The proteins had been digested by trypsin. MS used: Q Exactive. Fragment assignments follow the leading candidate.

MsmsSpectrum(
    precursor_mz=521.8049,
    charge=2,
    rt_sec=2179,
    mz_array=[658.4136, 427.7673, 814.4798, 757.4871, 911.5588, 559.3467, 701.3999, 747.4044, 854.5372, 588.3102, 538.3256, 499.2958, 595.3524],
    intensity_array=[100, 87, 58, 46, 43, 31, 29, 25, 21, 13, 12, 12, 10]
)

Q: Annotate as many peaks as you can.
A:
559.3467: y5
658.4136: y6
757.4871: y7
854.5372: y8
427.7673: y8++
911.5588: y9
538.3256: internal PVVEL

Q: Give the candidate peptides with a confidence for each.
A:
  MGPVVELLGK	very strong, 99%